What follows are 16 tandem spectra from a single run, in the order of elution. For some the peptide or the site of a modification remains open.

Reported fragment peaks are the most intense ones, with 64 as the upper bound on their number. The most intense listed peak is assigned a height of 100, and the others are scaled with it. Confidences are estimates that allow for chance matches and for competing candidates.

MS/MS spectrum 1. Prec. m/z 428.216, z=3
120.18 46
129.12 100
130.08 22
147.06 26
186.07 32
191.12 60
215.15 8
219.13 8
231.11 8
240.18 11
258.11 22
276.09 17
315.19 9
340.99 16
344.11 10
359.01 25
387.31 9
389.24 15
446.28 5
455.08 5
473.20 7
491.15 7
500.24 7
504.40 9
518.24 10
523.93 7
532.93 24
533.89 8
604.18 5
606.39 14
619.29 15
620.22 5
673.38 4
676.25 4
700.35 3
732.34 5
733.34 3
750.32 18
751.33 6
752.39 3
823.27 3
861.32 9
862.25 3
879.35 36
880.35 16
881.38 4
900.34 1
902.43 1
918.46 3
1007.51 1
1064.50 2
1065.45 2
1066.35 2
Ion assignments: 147.06 (y1); 389.24 (y3); 518.24 (y4); 619.29 (y5); 750.32 (y6); 879.35 (y7); 1064.50 (y9); 532.93 (y9++); 606.39 (y10++); 219.13 (b2); 129.12 (y1-H2O); 500.24 (y4-H2O); 732.34 (y6-H2O); 861.32 (y7-H2O); 191.12 (a2); 276.09 (y2 or b3); 504.40 (y8++ or b9++); 120.18 (imm. F); 620.22 (y5 isotope); 751.33 (y6 isotope); 862.25 (y7-H2O isotope); 880.35 (y7 isotope)
Leading candidate: AFGKEMTEIEK - 99%
Calculated monoisotopic mass: 1281.6275 Da | Intensity explained: 65% | Backbone bonds with an ion: 8 of 10 | From protein: ATP-binding cassette sub-family B member 10, mitochondrial (ABCB10, Q9NRK6) | Protein's organism: Homo sapiens | Observed mass: 1281.626 Da

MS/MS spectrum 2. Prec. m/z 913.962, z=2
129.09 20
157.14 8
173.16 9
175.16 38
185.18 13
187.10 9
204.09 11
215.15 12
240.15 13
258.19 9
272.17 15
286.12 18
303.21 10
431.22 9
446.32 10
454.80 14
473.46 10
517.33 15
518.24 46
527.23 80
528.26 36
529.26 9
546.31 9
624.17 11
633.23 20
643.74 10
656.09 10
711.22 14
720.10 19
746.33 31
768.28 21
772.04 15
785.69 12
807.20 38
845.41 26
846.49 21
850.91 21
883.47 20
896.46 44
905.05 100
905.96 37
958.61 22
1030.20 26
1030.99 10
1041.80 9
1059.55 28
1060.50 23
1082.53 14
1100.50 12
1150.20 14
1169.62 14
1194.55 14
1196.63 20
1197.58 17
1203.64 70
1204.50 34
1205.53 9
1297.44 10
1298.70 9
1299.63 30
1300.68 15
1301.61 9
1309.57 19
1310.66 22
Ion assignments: 175.16 (y1); 303.21 (y2); 431.22 (y3); 518.24 (y4); 633.23 (y5); 746.33 (y6); 845.41 (y7); 958.61 (y8); 1059.55 (y9); 1196.63 (y10); 1310.66 (y11); 656.09 (y11++); 720.10 (y13++); 807.20 (y15++); 215.15 (b2); 286.12 (b3); 768.28 (b8); 1194.55 (b12); 1309.57 (b13); 157.14 (y1-H2O); 187.10 (a2); 258.19 (a3); 905.05 (precursor-H2O++); 1060.50 (y9 isotope); 1197.58 (y10 isotope)
Leading candidate: DVACGANHTLVLDSQKR - 90%
From protein: Protein RCC2 (RCC2, Q9P258) | Protein's organism: Homo sapiens | Observed mass: 1825.909 Da

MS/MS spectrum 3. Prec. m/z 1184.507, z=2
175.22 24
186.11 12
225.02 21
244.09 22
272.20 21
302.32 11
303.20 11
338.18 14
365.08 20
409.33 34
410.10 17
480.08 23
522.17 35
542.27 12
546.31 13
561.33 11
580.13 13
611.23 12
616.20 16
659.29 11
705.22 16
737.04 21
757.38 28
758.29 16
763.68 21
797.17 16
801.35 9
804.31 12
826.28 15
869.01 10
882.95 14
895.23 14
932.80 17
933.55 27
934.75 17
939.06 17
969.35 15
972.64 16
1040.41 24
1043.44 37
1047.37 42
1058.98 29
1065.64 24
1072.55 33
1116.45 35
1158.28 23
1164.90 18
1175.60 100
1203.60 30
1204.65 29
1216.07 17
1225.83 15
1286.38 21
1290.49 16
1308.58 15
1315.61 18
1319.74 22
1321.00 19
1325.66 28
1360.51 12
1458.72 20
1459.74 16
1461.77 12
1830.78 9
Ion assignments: 175.22 (y1); 365.08 (y3); 480.08 (y4); 1043.44 (y9); 1158.28 (y10); 1286.38 (y11); 895.23 (y16++); 1072.55 (y20++); 1116.45 (y21++); 225.02 (b2); 338.18 (b3); 409.33 (b4); 522.17 (b5); 1325.66 (b13); 244.09 (y2-H2O); 561.33 (b6-H2O); 1308.58 (b13-NH3); 1175.60 (precursor-H2O++)
Leading candidate: HSLALGSATEDKDSMETDDCSR - 90%
From protein: Nucleoporin NUP188 (NUP188, Q5SRE5) | Protein's organism: Homo sapiens | Observed mass: 2366.999 Da

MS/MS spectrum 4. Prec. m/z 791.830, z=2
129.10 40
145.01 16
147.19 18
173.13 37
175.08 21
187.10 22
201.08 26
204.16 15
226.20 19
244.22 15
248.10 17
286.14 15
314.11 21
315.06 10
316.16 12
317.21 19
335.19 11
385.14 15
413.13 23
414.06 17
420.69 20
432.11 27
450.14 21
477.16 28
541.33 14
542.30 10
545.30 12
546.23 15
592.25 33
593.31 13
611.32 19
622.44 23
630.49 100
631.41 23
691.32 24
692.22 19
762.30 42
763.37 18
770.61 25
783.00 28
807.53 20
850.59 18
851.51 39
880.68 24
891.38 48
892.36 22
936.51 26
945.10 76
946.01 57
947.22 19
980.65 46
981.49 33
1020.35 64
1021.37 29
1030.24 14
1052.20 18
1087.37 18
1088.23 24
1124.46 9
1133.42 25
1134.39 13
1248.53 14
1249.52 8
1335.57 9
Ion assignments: 147.19 (y1); 477.16 (y5); 592.25 (y6); 691.32 (y7); 762.30 (y8); 891.38 (y9); 1020.35 (y10); 1133.42 (y11); 1248.53 (y12); 1335.57 (y13); 145.01 (b2); 248.10 (b3); 335.19 (b4); 450.14 (b5); 692.22 (b7); 129.10 (y1-H2O); 316.16 (y3-NH3); 432.11 (b5-H2O); 783.00 (precursor-H2O++); 593.31 (y6 isotope); 763.37 (y8 isotope); 1021.37 (y10 isotope); 1134.39 (y11 isotope); 1249.52 (y12 isotope)
Leading candidate: SGCSDLEEAVDSGADK - 90%
From protein: Golgi-specific brefeldin A-resistance guanine nucleotide exchange factor 1 (GBF1, Q92538) | Protein's organism: Homo sapiens | Observed mass: 1581.645 Da

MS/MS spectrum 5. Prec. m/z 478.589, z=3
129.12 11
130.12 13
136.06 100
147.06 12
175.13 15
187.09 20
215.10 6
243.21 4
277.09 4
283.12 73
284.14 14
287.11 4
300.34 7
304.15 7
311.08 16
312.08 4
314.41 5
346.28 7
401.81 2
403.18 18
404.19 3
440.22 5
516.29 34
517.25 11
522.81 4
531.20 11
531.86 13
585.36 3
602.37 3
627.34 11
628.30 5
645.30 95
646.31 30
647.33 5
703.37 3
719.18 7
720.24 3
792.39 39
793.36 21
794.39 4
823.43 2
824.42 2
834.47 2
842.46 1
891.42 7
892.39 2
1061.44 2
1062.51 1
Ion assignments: 147.06 (y1); 187.09 (y3++); 703.37 (y6); 300.34 (b3); 1061.44 (b10); 531.20 (b10++); 129.12 (y1-H2O); 130.12 (y1-NH3); 243.21 (y2-NH3); 1062.51 (b10 isotope)
Leading candidate: AVEEKACNCLLLK - 65%; WLNMKDEELKK - 10%
Observed mass: 1432.745 Da

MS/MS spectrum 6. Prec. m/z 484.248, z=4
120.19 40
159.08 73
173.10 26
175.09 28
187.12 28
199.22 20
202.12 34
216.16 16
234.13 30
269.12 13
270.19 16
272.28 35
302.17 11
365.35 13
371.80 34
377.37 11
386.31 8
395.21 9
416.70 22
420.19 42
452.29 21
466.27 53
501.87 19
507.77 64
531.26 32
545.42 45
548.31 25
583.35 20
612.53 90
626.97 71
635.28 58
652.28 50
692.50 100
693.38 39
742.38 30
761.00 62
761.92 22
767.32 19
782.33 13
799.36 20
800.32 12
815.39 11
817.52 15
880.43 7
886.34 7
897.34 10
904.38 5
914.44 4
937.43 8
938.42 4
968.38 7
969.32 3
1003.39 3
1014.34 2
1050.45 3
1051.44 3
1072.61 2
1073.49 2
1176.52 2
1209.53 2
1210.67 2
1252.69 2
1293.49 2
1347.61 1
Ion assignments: 175.09 (y1); 272.28 (y4++); 365.35 (y6++); 416.70 (y7++); 466.27 (y8++); 501.87 (y9++); 545.42 (y10++); 1252.69 (y11); 626.97 (y11++); 692.50 (y12++); 761.00 (y13++); 507.77 (y13+++); 817.52 (y14++); 583.35 (y15+++); 612.53 (y16+++); 187.12 (b2); 1003.39 (b9); 880.43 (b16++); 815.39 (y7-NH3); 1072.61 (y10-NH3); 159.08 (a2); 386.31 (a4); 1073.49 (y10-NH3 isotope)
Leading candidate: VSNLHMYSAVCADVIRR - 90%
From protein: Translation initiation factor eIF2B subunit epsilon (EIF2B5, Q13144) | Protein's organism: Homo sapiens | Observed mass: 1932.963 Da

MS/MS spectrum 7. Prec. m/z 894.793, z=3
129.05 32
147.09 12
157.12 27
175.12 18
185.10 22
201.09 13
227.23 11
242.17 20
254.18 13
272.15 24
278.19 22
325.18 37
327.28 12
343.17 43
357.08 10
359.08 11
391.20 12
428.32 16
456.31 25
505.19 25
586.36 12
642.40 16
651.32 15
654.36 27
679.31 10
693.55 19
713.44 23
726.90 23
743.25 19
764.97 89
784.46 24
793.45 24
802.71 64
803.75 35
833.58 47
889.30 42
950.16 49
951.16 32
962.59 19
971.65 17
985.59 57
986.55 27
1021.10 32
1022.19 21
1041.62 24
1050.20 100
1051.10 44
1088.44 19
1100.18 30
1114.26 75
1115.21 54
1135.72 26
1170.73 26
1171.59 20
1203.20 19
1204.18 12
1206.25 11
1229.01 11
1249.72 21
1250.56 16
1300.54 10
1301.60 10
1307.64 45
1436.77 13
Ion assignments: 147.09 (y1); 278.19 (y2); 391.20 (y3); 505.19 (y4); 642.40 (y5); 693.55 (y11++); 950.16 (y16++); 1050.20 (y18++); 1114.26 (y19++); 743.25 (y19+++); 1170.73 (y20++); 1206.25 (y21++); 1249.72 (y22++); 833.58 (y22+++); 185.10 (b2); 272.15 (b3); 343.17 (b4); 456.31 (b5); 713.44 (b7); 357.08 (b7++); 784.46 (b8); 971.65 (b18++); 1021.10 (b19++); 726.90 (b20+++); 764.97 (b21+++); 1203.20 (b22++); 802.71 (b22+++); 129.05 (y1-H2O); 254.18 (b3-H2O); 325.18 (b4-H2O); 962.59 (b18-H2O++); 157.12 (a2); 985.59 (y8 or y17++)
Leading candidate: ALSALKEAPETGEERDLMVHNIMK - 99%
Calculated monoisotopic mass: 2681.3517 Da | Intensity explained: 61% | Backbone bonds with an ion: 14 of 23 | From protein: Nucleolar protein 9 (NOP9, Q86U38) | Protein's organism: Homo sapiens | Observed mass: 2681.357 Da

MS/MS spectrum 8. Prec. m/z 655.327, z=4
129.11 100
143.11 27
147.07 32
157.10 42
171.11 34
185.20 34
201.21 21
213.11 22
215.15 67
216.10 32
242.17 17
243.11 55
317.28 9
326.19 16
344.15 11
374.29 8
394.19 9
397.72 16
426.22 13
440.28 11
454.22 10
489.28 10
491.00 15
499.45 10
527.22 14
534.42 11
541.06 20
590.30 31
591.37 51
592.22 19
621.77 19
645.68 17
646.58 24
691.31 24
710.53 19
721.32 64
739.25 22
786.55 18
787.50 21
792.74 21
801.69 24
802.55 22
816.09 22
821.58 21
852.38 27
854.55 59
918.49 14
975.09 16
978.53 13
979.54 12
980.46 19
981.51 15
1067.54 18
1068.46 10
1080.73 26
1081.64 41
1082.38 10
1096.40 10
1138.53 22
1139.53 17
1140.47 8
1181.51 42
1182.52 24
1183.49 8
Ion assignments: 147.07 (y1); 1181.51 (y10); 591.37 (y10++); 854.55 (y15++); 918.49 (y16++); 975.09 (y17++); 721.32 (y19+++); 1138.53 (y20++); 243.11 (b2); 344.15 (b3); 129.11 (y1-H2O); 326.19 (b3-H2O); 710.53 (b13-H2O++); 215.15 (a2); 527.22 (a5); 1067.54 (y9-NH3 or a10); 1182.52 (y10 isotope)
Leading candidate: LETNPDIKPSNVEPMEKEFGLCK - 90%
From protein: Guanine nucleotide-binding protein-like 3 (GNL3, Q9BVP2) | Protein's organism: Homo sapiens | Observed mass: 2617.279 Da

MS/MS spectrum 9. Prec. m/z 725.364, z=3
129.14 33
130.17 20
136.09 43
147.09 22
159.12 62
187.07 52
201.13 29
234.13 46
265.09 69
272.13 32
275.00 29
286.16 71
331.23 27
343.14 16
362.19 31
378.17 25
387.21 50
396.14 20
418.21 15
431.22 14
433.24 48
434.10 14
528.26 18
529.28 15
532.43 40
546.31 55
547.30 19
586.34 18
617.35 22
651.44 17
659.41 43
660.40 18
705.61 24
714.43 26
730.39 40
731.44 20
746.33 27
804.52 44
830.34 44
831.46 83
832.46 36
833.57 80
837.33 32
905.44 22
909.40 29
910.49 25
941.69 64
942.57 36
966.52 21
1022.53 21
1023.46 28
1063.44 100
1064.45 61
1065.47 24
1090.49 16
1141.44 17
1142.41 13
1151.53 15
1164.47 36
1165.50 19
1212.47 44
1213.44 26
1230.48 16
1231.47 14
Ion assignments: 147.09 (y1); 362.19 (y3); 433.24 (y4); 546.31 (y5); 659.41 (y6); 730.39 (y7); 831.46 (y8); 833.57 (y16++); 941.69 (y18++); 1023.46 (y19++); 396.14 (b3); 1230.48 (b11); 129.14 (y1-H2O); 528.26 (y5-H2O); 378.17 (b3-H2O); 746.33 (b7-H2O); 1141.44 (b10-H2O); 265.09 (a2); 275.00 (b2-H2O or y2); 136.09 (imm. Y); 434.10 (y4 isotope); 547.30 (y5 isotope); 660.40 (y6 isotope); 731.44 (y7 isotope); 832.46 (y8 isotope); 1142.41 (b10-H2O isotope); 1231.47 (b11 isotope)
Leading candidate: EYCLGPTHEEAITALIASQK - 90%
From protein: Probable proline--tRNA ligase, mitochondrial (PARS2, Q7L3T8) | Protein's organism: Homo sapiens | Observed mass: 2173.070 Da

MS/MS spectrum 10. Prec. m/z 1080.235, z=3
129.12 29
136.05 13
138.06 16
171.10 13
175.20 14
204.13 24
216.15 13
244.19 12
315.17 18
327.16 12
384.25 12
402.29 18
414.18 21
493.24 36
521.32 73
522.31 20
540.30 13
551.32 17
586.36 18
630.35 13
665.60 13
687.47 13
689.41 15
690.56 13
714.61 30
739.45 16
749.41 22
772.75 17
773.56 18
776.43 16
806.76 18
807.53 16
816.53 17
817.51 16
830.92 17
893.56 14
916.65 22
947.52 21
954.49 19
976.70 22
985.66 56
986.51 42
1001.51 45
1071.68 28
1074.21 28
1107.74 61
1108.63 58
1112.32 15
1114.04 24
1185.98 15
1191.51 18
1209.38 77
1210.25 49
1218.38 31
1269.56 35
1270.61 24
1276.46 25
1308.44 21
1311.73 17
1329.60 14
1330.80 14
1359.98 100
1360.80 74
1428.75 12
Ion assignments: 175.20 (y1); 402.29 (y4); 630.35 (y6); 816.53 (y8); 947.52 (y9); 830.92 (y15++); 985.66 (y18++); 1359.98 (y26++); 384.25 (b4); 521.32 (b5); 689.41 (b7); 1269.56 (b13); 327.16 (y3-H2O); 522.31 (b5 isotope); 1270.61 (b13 isotope)
Leading candidate: LAQAHPAGPPTLDPVNDLQLKDMSVVEGGLR - 90%
Calculated monoisotopic mass: 3237.6816 Da | Intensity explained: 27% | Backbone bonds with an ion: 10 of 30 | From protein: Superkiller complex protein 2 (SKIC2, Q15477) | Protein's organism: Homo sapiens | Observed mass: 3237.683 Da

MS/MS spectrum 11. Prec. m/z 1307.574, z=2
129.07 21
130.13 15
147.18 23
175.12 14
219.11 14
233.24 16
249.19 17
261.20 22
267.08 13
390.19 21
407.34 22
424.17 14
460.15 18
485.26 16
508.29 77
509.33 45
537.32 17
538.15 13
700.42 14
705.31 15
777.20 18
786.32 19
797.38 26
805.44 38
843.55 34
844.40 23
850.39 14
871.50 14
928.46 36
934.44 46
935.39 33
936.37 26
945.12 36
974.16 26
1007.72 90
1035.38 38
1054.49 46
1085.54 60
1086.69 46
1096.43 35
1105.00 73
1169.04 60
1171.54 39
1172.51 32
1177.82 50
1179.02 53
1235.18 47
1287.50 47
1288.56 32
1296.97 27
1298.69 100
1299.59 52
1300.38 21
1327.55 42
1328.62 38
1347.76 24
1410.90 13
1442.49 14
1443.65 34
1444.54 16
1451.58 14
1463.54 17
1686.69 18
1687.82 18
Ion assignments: 147.18 (y1); 407.34 (y3); 508.29 (y4); 797.38 (y7); 928.46 (y8); 1171.54 (y10); 1327.55 (y12); 974.16 (y17++); 261.20 (b2); 390.19 (b3); 537.32 (b4); 805.44 (b6); 934.44 (b7); 1035.38 (b8); 1287.50 (b10); 1443.65 (b12); 786.32 (b13++); 1686.69 (b14); 945.12 (b16++); 129.07 (y1-H2O); 233.24 (a2); 1177.82 (y20++ or b20++); 1298.69 (precursor-H2O++); 935.39 (b7 isotope); 1288.56 (b10 isotope); 1328.62 (y12 isotope); 1444.54 (b12 isotope); 1687.82 (b14 isotope)
Leading candidate: LFEFMHETHDGVQDMACDTFIK - 90%
From protein: Exportin-1 (XPO1, O14980) | Protein's organism: Homo sapiens | Observed mass: 2613.133 Da

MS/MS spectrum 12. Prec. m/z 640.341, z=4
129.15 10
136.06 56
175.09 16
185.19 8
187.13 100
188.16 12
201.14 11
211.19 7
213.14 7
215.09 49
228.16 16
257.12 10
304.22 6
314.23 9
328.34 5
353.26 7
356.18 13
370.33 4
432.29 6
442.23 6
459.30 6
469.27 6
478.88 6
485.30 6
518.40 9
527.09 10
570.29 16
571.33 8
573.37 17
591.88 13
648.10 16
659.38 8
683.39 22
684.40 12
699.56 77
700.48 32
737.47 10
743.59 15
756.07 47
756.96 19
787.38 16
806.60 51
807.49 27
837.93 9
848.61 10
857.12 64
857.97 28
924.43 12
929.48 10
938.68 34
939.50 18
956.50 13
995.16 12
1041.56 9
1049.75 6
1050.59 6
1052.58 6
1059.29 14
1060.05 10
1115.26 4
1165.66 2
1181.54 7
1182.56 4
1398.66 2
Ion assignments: 175.09 (y1); 304.22 (y2); 432.29 (y3); 659.38 (y5); 787.38 (y6); 924.43 (y7); 1052.58 (y8); 1181.54 (y9); 648.10 (y10++); 699.56 (y11++); 756.07 (y12++); 806.60 (y13++); 857.12 (y14++); 938.68 (y15++); 995.16 (y16++); 1059.29 (y17++); 215.09 (b2); 314.23 (b3); 442.23 (b4); 570.29 (b5); 683.39 (b6); 187.13 (a2); 929.48 (b8-H2O or y15-H2O++); 136.06 (imm. Y); 684.40 (b6 isotope); 1182.56 (y9 isotope)
Leading candidate: TLVQQLYTTLCIEQHQLNKER - 90%
From protein: Calcium uniporter protein, mitochondrial (MCU, Q8NE86) | Protein's organism: Homo sapiens | Observed mass: 2557.335 Da

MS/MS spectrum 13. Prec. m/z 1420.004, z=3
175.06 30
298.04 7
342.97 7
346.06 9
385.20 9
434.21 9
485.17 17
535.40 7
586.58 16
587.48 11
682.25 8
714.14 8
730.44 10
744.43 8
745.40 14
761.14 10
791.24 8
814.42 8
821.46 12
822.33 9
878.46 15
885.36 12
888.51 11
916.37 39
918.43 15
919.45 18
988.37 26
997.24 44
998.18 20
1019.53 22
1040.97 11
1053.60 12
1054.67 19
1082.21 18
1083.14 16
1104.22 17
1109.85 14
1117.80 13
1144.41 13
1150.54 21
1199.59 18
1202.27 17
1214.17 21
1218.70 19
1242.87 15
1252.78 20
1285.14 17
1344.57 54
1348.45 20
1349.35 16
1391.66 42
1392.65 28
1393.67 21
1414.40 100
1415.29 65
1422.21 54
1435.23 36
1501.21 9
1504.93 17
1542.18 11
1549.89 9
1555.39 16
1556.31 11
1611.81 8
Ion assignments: 175.06 (y1); 434.21 (y3); 346.06 (y5++); 918.43 (y8); 1019.53 (y9); 1150.54 (y10); 1391.66 (y13); 1202.27 (y24++); 1252.78 (y25++); 1501.21 (y29++); 385.20 (b3); 730.44 (b6); 916.37 (b8); 1144.41 (b10); 821.46 (b14++); 997.24 (b17++); 1053.60 (b18++); 1082.21 (b19++); 1218.70 (b22++); 1348.45 (b25++); 1392.65 (y13 isotope)
Leading candidate: IDRTMIGEPMNFVHLTHIGSGEMGAGDGLAMTGAVQEQMR - 99%
Calculated monoisotopic mass: 4256.9898 Da | Intensity explained: 34% | Backbone bonds with an ion: 20 of 39 | From protein: CDC42 small effector protein 1 (CDC42SE1, Q9NRR8) | Protein's organism: Homo sapiens | Observed mass: 4256.990 Da

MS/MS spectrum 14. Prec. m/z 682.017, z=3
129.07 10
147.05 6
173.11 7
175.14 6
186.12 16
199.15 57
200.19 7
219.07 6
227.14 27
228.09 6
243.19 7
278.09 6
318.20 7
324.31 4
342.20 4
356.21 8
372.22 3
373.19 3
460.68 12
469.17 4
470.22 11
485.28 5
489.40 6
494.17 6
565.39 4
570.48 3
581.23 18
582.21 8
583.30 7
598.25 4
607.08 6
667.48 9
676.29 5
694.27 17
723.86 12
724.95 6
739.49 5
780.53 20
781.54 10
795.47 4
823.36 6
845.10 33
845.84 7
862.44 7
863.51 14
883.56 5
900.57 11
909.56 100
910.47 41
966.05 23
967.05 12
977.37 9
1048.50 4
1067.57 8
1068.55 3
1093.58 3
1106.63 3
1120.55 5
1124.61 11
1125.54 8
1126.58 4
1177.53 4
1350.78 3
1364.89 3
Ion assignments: 175.14 (y1); 278.09 (y2); 494.17 (y4); 581.23 (y5); 694.27 (y6); 823.36 (y7); 460.68 (y8++); 977.37 (y9); 489.40 (y9++); 1048.50 (y10); 1177.53 (y11); 667.48 (y12++); 780.53 (y14++); 845.10 (y15++); 909.56 (y16++); 966.05 (y17++); 227.14 (b2); 356.21 (b3); 485.28 (b4); 598.25 (b5); 1067.57 (b9); 1124.61 (b10); 1350.78 (b12); 900.57 (y16-H2O++); 1106.63 (b10-H2O); 199.15 (a2); 582.21 (y5 isotope); 1068.55 (b9 isotope); 1125.54 (b10 isotope)
Leading candidate: LLEELLREAGPELSSECR - 90%
From protein: Rho guanine nucleotide exchange factor 40 (ARHGEF40, Q8TER5) | Protein's organism: Homo sapiens | Observed mass: 2043.029 Da

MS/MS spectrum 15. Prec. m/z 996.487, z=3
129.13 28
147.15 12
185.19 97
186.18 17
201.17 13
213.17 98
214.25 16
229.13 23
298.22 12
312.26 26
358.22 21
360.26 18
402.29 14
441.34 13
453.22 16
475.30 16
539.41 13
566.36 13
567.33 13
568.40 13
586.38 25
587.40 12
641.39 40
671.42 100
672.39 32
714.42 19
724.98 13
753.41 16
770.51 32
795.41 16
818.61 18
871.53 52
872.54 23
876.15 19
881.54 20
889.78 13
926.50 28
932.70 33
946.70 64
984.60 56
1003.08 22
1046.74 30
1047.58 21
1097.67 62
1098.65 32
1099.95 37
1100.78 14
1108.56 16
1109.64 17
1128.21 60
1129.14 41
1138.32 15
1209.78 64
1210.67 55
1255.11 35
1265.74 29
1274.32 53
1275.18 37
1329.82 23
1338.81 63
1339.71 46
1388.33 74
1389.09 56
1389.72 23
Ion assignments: 147.15 (y1); 360.26 (y3); 475.30 (y4); 753.41 (y6); 881.54 (y7); 1108.56 (y9); 818.61 (y14++); 876.15 (y15++); 932.70 (y16++); 1046.74 (y18++); 1128.21 (y19++); 1209.78 (y20++); 1274.32 (y21++); 1338.81 (y22++); 1388.33 (y23++); 213.17 (b2); 312.26 (b3); 441.34 (b4); 129.13 (y1-H2O); 229.13 (y2-NH3); 1329.82 (y22-H2O++); 185.19 (a2)
Leading candidate: LVVEEYYEVLDHCSSILNKYDDNVK - 90%
From protein: AH receptor-interacting protein (AIP, O00170) | Protein's organism: Homo sapiens | Observed mass: 2986.439 Da

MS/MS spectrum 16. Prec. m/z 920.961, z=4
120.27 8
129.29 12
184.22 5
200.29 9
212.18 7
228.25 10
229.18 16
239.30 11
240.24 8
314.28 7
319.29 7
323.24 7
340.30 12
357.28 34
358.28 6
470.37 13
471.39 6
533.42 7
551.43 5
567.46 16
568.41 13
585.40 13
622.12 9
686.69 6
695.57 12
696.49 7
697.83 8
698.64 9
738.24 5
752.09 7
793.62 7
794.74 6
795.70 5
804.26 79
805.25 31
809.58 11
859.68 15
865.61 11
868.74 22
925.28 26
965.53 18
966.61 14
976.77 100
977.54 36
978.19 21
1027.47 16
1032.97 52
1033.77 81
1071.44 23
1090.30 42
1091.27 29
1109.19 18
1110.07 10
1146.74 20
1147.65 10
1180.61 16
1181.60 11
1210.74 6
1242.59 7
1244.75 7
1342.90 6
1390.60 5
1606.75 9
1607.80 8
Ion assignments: 319.29 (y3); 533.42 (y5); 793.62 (y7); 965.53 (y9); 1180.61 (y11); 804.26 (y15++); 868.74 (y16++); 925.28 (y17++); 976.77 (y18++); 1090.30 (y20++); 1146.74 (y21++); 1071.44 (y29+++); 1109.19 (y30+++); 229.18 (b2); 357.28 (b3); 470.37 (b4); 585.40 (b5); 1242.59 (b11); 622.12 (b11++); 695.57 (b12++); 752.09 (b13++); 865.61 (b15++); 859.68 (y16-H2O++); 212.18 (b2-NH3); 340.30 (b3-NH3); 1032.97 (y28+++ or y19++); 1606.75 (y29++ or y15); 120.27 (imm. F); 358.28 (b3 isotope); 966.61 (y9 isotope); 1181.60 (y11 isotope)
Leading candidate: NNQLDPTSKEDFLNICIEPDTISKGDFITIGSR - 90%
From protein: Acylglycerol kinase, mitochondrial (AGK, Q53H12) | Protein's organism: Homo sapiens | Observed mass: 3679.815 Da

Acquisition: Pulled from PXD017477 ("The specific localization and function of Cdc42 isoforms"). Biological source: Homo sapiens. The sample: strain: HEK; material: cell lysate; extract: GFP-Trap immunoprecipitation, on-bead trypsin/LysC digest; time: 2 days after transfection. The proteins underwent trypsin digestion. Instrument = Orbitrap Fusion; fragmentation = HCD. Low-resolution MS/MS; allow 0.5 m/z on fragment masses.